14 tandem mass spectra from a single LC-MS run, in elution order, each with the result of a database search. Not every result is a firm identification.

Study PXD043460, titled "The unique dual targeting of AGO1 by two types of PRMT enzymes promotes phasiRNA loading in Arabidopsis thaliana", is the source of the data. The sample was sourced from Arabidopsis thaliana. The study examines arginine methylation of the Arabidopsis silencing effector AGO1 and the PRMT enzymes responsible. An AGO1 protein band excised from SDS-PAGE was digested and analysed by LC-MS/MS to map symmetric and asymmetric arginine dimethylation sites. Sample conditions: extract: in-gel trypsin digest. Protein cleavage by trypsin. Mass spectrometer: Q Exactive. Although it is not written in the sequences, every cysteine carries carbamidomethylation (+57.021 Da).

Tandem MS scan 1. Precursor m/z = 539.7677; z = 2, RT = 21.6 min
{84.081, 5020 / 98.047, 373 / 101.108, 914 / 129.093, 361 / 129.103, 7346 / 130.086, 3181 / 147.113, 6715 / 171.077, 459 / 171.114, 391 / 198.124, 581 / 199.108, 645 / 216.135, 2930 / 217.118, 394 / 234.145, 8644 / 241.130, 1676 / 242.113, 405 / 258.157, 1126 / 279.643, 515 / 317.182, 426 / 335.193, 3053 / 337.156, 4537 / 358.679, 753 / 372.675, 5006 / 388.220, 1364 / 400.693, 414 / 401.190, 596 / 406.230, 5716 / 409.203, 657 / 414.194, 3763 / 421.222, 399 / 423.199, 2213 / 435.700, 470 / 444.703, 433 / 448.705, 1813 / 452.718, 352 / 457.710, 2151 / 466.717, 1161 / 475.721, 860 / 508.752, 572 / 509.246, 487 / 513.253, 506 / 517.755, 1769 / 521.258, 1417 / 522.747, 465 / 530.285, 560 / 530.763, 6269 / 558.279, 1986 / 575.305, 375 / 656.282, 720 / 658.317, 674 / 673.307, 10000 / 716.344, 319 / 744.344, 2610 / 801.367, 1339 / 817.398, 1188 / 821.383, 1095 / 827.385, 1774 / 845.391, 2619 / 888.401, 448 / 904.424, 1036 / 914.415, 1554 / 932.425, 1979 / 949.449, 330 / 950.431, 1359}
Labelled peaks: y1 +K = 147.113 | y2 +S = 234.145 | y3 +T = 335.193 | y4 +A = 406.230 | y5 +D = 521.258 | y6 +H = 658.317 | y7 +Y = 821.383 | b2 +TR = 258.157 | b3 +Y = 421.222 | b4 +H = 558.279 | b4²⁺ = 279.643 | b5 +D = 673.307 | b5²⁺ = 337.156 | b6 +A = 744.344 | b6²⁺ = 372.675 | b7 +T = 845.391 | b7²⁺ = 423.199 | b8 +S = 932.425 | b8²⁺ = 466.717 | y1-H2O = 129.103 | y1-NH3 = 130.086 | y2-H2O = 216.135 | y2-NH3 = 217.118 | y3-H2O = 317.182 | y4-H2O = 388.220 | b2-NH3 = 241.130 | b5-NH3 = 656.282 | b7-H2O = 827.385 | b7-H2O²⁺ = 414.194 | b8-H2O = 914.415 | b8-H2O²⁺ = 457.710 | a4 = 530.285 | a6 = 716.344 | a7 = 817.398 | a8 = 904.424 | parent-H2O²⁺ = 530.763 | K-NH3 immonium = 84.081 | K immonium = 101.108
Likeliest peptide: TRYHDATSK
Match confidence: 0.99

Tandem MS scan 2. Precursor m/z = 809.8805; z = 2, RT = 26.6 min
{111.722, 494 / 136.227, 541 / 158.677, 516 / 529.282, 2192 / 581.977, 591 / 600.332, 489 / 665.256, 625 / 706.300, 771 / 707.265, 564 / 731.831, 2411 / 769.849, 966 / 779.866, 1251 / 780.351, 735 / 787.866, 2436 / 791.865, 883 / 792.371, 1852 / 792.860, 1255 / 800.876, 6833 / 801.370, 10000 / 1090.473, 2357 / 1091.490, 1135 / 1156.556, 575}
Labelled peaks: y8 = 706.300 | y12 = 1090.473 | y15²⁺ +RTD = 731.831 | b4 = 529.282 | b5 +A = 600.332 | b11 = 1156.556 | parent-H2O²⁺ = 800.876 | parent-NH3²⁺ = 801.370
Likeliest peptide: RRTDAPSEGGEGSGSR
Match confidence: 0.90

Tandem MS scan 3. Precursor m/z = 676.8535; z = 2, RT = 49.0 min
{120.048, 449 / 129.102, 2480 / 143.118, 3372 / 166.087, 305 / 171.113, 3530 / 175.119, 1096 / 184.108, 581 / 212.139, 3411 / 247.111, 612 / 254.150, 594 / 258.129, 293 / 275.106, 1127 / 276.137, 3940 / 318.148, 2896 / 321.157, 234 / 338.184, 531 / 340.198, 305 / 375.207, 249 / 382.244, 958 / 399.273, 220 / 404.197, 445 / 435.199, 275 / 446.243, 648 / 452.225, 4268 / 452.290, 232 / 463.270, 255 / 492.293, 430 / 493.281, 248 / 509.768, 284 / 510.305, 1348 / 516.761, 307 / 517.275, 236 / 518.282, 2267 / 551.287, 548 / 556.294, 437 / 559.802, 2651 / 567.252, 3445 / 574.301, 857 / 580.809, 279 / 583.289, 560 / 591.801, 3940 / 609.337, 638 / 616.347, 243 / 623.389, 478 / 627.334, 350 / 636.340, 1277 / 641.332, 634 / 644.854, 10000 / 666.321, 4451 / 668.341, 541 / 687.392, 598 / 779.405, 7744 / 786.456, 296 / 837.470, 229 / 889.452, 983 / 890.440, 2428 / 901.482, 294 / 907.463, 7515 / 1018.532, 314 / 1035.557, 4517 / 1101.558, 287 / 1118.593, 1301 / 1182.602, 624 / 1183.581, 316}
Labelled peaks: y1 +R = 175.119 | y2 +Y = 338.184 | y3 +N = 452.225 | y4 +D = 567.252 | y5 +V = 666.321 | y6 +L = 779.405 | y7 +Q = 907.463 | y8 +K = 1035.557 | y8²⁺ = 518.282 | y9 +M[+15.9949] = 1182.602 | y9²⁺ = 591.801 | y10²⁺ +V = 641.332 | b2 +AV = 171.113 | b3 +M[+15.9949] = 318.148 | b4 +K = 446.243 | b5 +Q = 574.301 | b6 +L = 687.392 | b7 +V = 786.456 | b8 +D = 901.482 | y2-NH3 = 321.157 | y3-NH3 = 435.199 | y7-H2O = 889.452 | y7-NH3 = 890.440 | y8-NH3 = 1018.532 | y8-NH3²⁺ = 509.768 | y9-CH4SO = 1118.593 | y9-CH4SO²⁺ = 559.802 | y9-NH3²⁺ = 583.289 | y10-CH4SO²⁺ = 609.337 | b3-CH4SO = 254.150 | b4-CH4SO = 382.244 | b5-CH4SO = 510.305 | b5-H2O = 556.294 | b6-CH4SO = 623.389 | a2 = 143.118 | parent-CH4SO²⁺ = 644.854 | parent-NH3²⁺ = 668.341 | internal VM[+15.9949] = 247.111 | internal M[+15.9949]K = 276.137 | internal VM[+15.9949]K = 375.207 | internal M[+15.9949]KQ = 404.197
Likeliest peptide: AVM[+15.9949]KQLVDNYR
Match confidence: 0.99

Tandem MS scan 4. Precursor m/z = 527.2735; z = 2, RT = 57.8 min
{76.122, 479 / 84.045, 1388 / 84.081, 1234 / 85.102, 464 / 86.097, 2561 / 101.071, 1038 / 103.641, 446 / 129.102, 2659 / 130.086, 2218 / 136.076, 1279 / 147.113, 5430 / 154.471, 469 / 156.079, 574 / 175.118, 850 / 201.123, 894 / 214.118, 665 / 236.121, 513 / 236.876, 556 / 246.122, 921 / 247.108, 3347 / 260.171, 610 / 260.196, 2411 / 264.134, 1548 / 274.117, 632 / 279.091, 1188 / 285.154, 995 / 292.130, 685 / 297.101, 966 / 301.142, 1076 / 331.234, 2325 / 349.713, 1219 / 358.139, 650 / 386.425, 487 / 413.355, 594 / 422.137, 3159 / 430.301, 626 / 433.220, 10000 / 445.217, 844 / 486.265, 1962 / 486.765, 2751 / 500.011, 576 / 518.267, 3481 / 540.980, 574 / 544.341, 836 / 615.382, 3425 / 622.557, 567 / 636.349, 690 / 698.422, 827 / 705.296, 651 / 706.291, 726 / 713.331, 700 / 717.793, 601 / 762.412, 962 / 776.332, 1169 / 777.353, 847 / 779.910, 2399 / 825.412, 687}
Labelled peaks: y1 +K = 147.113 | y2 +L = 260.196 | y3 +A = 331.234 | y4 +V = 430.301 | y5 +N = 544.341 | y6 +A = 615.382 | y7 +M[+15.9949] = 762.412 | b2 +QY = 292.130 | y1-H2O = 129.102 | y1-NH3 = 130.086 | y7-CH4SO = 698.422 | b2-H2O = 274.117 | b3-NH3 = 422.137 | b6-H2O = 705.296 | b6-NH3 = 706.291 | b7-H2O = 776.332 | a1 = 101.071 | a2 = 264.134 | parent-H2O²⁺ = 518.267 | internal NV = 214.118 | internal ANV = 285.154 | Q-NH3 immonium = 84.045 | K-NH3 immonium = 84.081 | L/I immonium = 86.097 | Y immonium = 136.076
Likeliest peptide: QYM[+15.9949]ANVALK
Match confidence: 0.99

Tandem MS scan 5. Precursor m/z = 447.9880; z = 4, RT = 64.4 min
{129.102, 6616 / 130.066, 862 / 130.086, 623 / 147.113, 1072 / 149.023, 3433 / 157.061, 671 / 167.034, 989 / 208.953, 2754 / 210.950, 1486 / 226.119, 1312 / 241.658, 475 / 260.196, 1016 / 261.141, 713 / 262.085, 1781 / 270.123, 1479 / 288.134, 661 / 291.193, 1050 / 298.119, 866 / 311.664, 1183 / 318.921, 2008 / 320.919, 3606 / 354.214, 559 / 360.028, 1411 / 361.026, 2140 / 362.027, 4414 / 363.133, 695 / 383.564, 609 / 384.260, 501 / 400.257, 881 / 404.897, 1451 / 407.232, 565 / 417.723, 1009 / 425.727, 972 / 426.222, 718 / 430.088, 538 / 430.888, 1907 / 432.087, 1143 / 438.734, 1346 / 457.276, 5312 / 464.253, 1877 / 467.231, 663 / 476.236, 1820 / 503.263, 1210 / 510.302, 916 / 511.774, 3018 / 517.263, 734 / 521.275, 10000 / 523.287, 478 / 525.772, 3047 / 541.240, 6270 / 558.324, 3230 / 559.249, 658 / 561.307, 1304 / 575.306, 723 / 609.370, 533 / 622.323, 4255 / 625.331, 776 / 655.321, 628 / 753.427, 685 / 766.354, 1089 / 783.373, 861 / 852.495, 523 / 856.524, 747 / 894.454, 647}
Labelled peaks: y1 +K = 147.113 | y2 +I = 260.196 | y3 +M[+15.9949] = 407.232 | y4 +G = 464.253 | y5 +G = 521.275 | y5²⁺ = 261.141 | y6 +T = 622.323 | y6²⁺ = 311.664 | b4 = 559.249 | y1-H2O = 129.102 | y1-NH3 = 130.086 | y4-CH4SO = 400.257 | y5-CH4SO = 457.276 | y6-CH4SO = 558.324 | b2-H2O = 298.119 | b4-H2O = 541.240 | b6-H2O = 766.354 | b7-H2O = 894.454 | b8-H2O²⁺ = 476.236 | b9-H2O²⁺ = 525.772 | b10-H2O²⁺ = 575.306 | a2 = 288.134 | internal GGM[+15.9949] = 262.085 | internal PQK = 354.214 | internal TGGM[+15.9949] = 363.133 | internal KGVV = 384.260 | internal PQKGV = 510.302 | internal PQKGVV = 609.370
Likeliest peptide: EWKDPQKGVVTGGM[+15.9949]IK
Match confidence: 0.90

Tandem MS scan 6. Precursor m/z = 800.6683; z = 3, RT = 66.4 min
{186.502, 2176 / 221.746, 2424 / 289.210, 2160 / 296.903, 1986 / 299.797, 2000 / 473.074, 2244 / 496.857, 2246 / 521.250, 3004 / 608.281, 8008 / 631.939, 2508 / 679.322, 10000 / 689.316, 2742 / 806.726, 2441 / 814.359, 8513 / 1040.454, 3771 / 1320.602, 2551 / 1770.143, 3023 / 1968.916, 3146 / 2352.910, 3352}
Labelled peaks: y5 = 521.250 | y6 +S = 608.281 | y7 +A = 679.322 | b6 = 814.359 | b8 +PE = 1040.454
Likeliest peptide: ARFYM[+15.9949]EPETSDSGSM[+15.9949]ASGSMAR
Match confidence: 0.60

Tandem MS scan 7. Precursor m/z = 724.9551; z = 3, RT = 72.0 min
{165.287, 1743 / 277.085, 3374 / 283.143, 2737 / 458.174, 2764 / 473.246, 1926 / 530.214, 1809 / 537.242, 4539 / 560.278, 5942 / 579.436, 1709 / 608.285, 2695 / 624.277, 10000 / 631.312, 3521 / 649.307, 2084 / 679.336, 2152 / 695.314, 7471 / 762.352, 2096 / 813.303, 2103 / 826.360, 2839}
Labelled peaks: y5 = 537.242 | y6 +S = 624.277 | y7 +A = 695.314 | y8 +M = 826.360 | b3 +FYM[+15.9949] = 458.174 | b6 +EPE = 813.303 | y5-CH4SO = 473.246 | y6-CH4SO = 560.278 | y7-CH4SO = 631.312 | y8-CH4SO = 762.352 | a2 = 283.143 | internal M[+15.9949]E = 277.085
Likeliest peptide: FYM[+15.9949]EPETSDSGSMASGSM[+15.9949]AR
Match confidence: 0.90

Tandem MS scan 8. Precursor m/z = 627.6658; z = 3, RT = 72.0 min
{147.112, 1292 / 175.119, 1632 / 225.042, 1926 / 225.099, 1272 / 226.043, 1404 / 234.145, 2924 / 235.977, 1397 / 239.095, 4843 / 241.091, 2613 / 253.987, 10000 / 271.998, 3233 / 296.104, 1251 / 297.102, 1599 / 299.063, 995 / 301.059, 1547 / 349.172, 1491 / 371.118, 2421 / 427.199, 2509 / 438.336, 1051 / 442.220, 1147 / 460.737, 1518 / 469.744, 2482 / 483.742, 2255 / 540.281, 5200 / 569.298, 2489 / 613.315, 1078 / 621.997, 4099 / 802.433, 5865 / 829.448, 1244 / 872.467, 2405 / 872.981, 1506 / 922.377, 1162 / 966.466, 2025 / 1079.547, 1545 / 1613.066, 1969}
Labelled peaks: y1 +K = 147.112 | y2 +S = 234.145 | y3 +D = 349.172 | y8 = 802.433 | y17²⁺ = 872.467 | b2 +HS = 225.099 | b8²⁺ = 427.199 | b9 +I = 966.466 | b9²⁺ = 483.742 | b10 +L = 1079.547 | b10²⁺ = 540.281 | parent-NH3³⁺ = 621.997
Likeliest peptide: HSVDRSGNILPGTVVDSK
Match confidence: 0.90

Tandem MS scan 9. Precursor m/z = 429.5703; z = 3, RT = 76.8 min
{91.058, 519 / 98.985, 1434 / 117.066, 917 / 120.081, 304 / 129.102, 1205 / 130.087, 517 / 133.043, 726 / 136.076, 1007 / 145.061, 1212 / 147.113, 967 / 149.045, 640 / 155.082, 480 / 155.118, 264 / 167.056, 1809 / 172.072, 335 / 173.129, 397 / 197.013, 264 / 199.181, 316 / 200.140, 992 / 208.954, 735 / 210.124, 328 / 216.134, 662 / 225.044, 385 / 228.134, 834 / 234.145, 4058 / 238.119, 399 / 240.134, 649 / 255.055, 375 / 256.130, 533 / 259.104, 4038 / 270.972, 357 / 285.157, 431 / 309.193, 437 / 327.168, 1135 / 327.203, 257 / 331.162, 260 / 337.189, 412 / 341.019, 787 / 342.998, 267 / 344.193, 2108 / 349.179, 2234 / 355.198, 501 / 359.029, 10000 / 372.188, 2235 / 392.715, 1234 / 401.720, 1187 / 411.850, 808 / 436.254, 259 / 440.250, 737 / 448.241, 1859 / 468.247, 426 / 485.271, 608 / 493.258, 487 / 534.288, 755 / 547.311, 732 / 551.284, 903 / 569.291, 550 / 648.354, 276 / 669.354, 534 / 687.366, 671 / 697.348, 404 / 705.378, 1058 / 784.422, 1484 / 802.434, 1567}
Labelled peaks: y1 +K = 147.113 | y2 +S = 234.145 | y4 +VD = 448.241 | y5 +V = 547.311 | y6 +T = 648.354 | y7 +G = 705.378 | y8 +P = 802.434 | y8²⁺ = 401.720 | b2 +SG = 145.061 | b3 +N = 259.104 | b4 +I = 372.188 | b5 +L = 485.271 | y1-H2O = 129.102 | y1-NH3 = 130.087 | y2-H2O = 216.134 | y3-H2O = 331.162 | y7-H2O = 687.366 | y8-H2O = 784.422 | y8-H2O²⁺ = 392.715 | b5-NH3 = 468.247 | a2 = 117.066 | a4 = 344.193 | internal PG = 155.082 | internal GN = 172.072 | internal NI-CO = 200.140 | internal NI = 228.134 | internal PGT-H2O = 238.119 | internal PGT = 256.130 | internal GNI = 285.157 | internal PGTV = 355.198 | internal PGTVVD = 569.291
Likeliest peptide: SGNILPGTVVDSK
Match confidence: 0.99

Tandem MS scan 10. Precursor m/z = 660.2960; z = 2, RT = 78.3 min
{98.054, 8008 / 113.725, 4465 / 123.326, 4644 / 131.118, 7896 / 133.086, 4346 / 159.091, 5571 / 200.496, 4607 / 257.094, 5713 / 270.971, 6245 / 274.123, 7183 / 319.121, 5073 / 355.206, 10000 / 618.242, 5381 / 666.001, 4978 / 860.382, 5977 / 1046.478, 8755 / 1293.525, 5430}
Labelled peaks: y3 +HAK = 355.206 | y7 = 860.382 | y8 +W = 1046.478 | b2 +IC = 274.123 | W immonium = 159.091
Likeliest peptide: ICWNEDFHAK
Match confidence: 0.90

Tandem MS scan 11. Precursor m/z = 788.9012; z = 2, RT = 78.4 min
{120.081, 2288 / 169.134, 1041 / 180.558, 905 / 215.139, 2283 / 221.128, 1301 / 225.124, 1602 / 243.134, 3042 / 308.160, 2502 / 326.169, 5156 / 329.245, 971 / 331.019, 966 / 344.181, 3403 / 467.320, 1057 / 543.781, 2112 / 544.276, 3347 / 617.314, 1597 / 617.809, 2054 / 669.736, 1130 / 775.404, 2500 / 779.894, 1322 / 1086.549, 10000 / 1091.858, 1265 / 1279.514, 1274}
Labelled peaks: y6 = 775.404 | y9 +PVD = 1086.549 | y9²⁺ = 543.781 | y10²⁺ +F = 617.314 | b2 +EL = 243.134 | b3 +T = 344.181 | b9²⁺ = 544.276 | b2-H2O = 225.124 | b3-H2O = 326.169 | a2 = 215.139 | parent-H2O²⁺ = 779.894 | F immonium = 120.081
Likeliest peptide: ELTFPVDERNTQK
Match confidence: 0.90

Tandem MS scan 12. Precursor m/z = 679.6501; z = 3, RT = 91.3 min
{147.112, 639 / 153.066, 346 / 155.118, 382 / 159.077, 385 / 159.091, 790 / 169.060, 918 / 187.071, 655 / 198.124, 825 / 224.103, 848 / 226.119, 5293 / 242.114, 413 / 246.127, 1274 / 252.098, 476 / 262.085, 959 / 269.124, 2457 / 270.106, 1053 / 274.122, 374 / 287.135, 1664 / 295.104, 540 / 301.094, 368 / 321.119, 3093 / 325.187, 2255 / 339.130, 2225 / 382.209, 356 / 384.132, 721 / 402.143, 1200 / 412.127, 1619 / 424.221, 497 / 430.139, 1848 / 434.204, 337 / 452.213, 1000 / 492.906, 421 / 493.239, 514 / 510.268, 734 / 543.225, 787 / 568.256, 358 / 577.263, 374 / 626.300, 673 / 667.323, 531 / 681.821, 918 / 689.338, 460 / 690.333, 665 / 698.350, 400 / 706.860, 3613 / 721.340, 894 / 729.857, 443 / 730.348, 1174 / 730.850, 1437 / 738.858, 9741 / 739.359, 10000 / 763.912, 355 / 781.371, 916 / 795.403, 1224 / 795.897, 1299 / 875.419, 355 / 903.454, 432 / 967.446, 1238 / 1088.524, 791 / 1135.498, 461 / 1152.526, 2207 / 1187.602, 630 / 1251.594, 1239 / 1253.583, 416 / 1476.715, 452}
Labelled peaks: y1 +K = 147.112 | y5 = 667.323 | y6 +N = 781.371 | y7 +W = 967.446 | y9 +GQ = 1152.526 | y10 +V = 1251.594 | y10²⁺ = 626.300 | y11²⁺ +Q = 690.333 | y12 +P = 1476.715 | y12²⁺ = 738.858 | y13²⁺ +L = 795.403 | y14²⁺ +C = 875.419 | b2 +EG = 187.071 | y7-CH4SO = 903.454 | y9-CH4SO = 1088.524 | y9-NH3 = 1135.498 | y9-NH3²⁺ = 568.256 | y10-CH4SO = 1187.602 | y11-NH3²⁺ = 681.821 | y12-CH4SO²⁺ = 706.860 | y12-NH3²⁺ = 730.348 | b2-H2O = 169.060 | b3-H2O = 270.106 | b4-H2O = 430.139 | b5-H2O = 543.225 | a2 = 159.077 | internal PQV = 325.187 | internal PQVG = 382.209 | internal PQVGQ = 510.268 | W immonium = 159.091 | y12-NH3²⁺+i = 730.850 | y12²⁺+i = 739.359
Likeliest peptide: EGTCLPQVGQWNMM[+15.9949]NKK
Match confidence: 0.50
Also possible: EGTCLPQVGQWNM[+15.9949]MNKK (0.45)

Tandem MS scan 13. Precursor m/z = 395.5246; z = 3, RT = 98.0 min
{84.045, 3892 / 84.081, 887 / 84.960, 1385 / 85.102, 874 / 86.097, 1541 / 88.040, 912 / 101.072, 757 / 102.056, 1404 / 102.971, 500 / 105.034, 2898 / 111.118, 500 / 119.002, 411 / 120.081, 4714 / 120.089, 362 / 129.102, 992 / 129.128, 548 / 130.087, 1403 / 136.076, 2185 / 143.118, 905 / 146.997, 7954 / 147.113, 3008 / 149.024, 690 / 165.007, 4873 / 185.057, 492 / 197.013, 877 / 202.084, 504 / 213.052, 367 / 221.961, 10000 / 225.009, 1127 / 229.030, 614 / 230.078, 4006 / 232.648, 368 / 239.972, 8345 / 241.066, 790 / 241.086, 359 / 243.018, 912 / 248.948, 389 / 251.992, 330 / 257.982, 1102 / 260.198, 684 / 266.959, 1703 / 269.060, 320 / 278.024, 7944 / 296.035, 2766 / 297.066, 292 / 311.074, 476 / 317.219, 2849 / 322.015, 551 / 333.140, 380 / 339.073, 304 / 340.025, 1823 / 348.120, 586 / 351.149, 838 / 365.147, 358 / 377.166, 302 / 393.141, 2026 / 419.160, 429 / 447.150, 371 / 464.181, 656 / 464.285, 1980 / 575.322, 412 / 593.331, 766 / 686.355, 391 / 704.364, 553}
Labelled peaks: y1 +K = 147.113 | y2 +I = 260.198 | y3 +G = 317.219 | y4 +F = 464.285 | y4²⁺ = 232.648 | y5 +E = 593.331 | b2 +DN = 230.078 | b3 +Y = 393.141 | b4 +A = 464.181 | y1-H2O = 129.102 | y1-NH3 = 130.087 | y5-H2O = 575.322 | y6-NH3 = 704.364 | b2-NH3 = 213.052 | b4-NH3 = 447.150 | a1 = 88.040 | a2 = 202.084 | a3 = 365.147 | E-H2O immonium = 84.045 | K-NH3 immonium = 84.081 | L/I immonium = 86.097 | Q immonium = 101.072 | E immonium = 102.056 | F immonium = 120.081 | Y immonium = 136.076
Likeliest peptide: DNYAQEFGIK
Match confidence: 0.99

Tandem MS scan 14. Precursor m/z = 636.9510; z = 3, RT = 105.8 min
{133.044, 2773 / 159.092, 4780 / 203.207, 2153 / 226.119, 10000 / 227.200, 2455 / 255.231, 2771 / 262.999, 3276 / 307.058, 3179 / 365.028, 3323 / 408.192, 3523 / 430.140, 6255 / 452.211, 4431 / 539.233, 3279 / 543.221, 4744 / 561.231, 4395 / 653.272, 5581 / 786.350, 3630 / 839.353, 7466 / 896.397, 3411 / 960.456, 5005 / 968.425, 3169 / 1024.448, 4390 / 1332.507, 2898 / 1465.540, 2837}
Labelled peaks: y3 +M[+15.9949]NK = 408.192 | y4 +M = 539.233 | y5 +N = 653.272 | y6 +W = 839.353 | y8 +GQ = 1024.448 | b5 = 561.231 | b7 +PQ = 786.350 | b4-H2O = 430.140 | b5-H2O = 543.221 | internal PQ = 226.119 | C(cam) immonium = 133.044 | W immonium = 159.092
Likeliest peptide: EGTCLPQVGQWNMM[+15.9949]NK
Match confidence: 0.90